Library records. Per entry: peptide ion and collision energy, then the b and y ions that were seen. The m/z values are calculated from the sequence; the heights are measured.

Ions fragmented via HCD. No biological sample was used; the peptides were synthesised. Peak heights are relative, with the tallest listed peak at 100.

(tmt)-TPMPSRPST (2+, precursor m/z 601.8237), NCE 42
120.066 | 1 [y1] / 207.098 | 4 [y2] / 304.150 | 22 [y3] / 331.218 | 63 [b1] / 450.252 | 17 [b6^2] / 460.251 | 4 [y4] / 498.779 | 2 [b7^2] / 542.295 | 8 [b8^2] / 547.283 | 3 [y5] / 559.311 | 68 [b3] /
644.336 | 31 [y6] / 656.364 | 1 [b4] / 743.396 | 11 [b5] / 775.377 | 9 [y7] / 872.429 | 100 [y8]

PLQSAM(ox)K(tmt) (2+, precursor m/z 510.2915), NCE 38
211.144 | 70 [b2] / 339.203 | 60 [b3] / 341.194 | 21 [y4^2] / 376.276 | 90 [y1] / 523.311 | 44 [y2] / 594.348 | 44 [y3] / 681.380 | 100 [y4] / 809.439 | 41 [y5]

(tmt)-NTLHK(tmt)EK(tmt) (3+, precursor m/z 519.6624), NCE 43
344.213 | 51 [b1] / 348.206 | 6 [b4^2] / 376.276 | 100 [y1] / 431.792 | 29 [y3^2] / 445.261 | 75 [b2] / 500.321 | 66 [y4^2] / 505.318 | 78 [y2] / 526.834 | 21 [b5^2] / 556.863 | 23 [y5^2] / 558.345 | 56 [b3] /
591.356 | 18 [b6^2] / 607.387 | 28 [y6^2] / 695.404 | 36 [b4] / 862.576 | 19 [y3] / 999.635 | 10 [y4]

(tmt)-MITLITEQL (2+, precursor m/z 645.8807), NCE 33
132.102 | 4 [y1] / 260.160 | 17 [y2] / 361.211 | 6 [b1] / 474.295 | 11 [b2] / 575.342 | 21 [b3] / 688.427 | 100 [b4] / 801.511 | 72 [b5] / 902.558 | 26 [b6] / 1031.601 | 18 [b7]

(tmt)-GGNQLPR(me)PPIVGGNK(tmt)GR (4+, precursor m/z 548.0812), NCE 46
175.119 | 43 [y1] / 232.140 | 5 [y2] / 254.159 | 28 [y5^3] / 287.192 | 12 [b1] / 295.203 | 3 [y3^2] / 344.213 | 28 [b2] / 380.735 | 3 [y5^2] / 409.246 | 7 [y6^2] / 458.256 | 56 [b3] / 458.780 | 13 [y7^2] /
483.788 | 39 [b7^2] / 497.642 | 3 [y12^3] / 515.322 | 11 [y8^2] / 532.314 | 6 [b8^2] / 563.848 | 49 [y9^2] / 580.841 | 3 [b9^2] / 586.315 | 100 [b4] / 612.375 | 47 [y10^2] / 637.383 | 10 [b10^2] / 672.402 | 11 [b16^3] /
686.917 | 3 [b11^2] / 699.399 | 31 [b5] / 715.427 | 3 [b12^2] / 743.938 | 4 [b13^2] / 745.959 | 5 [y12^2] / 760.463 | 5 [y5] / 796.451 | 5 [b6] / 800.960 | 5 [b14^2] / 817.484 | 15 [y6] / 916.553 | 13 [y7] /
1029.637 | 4 [y8] / 1126.689 | 7 [y9] / 1223.742 | 5 [y10]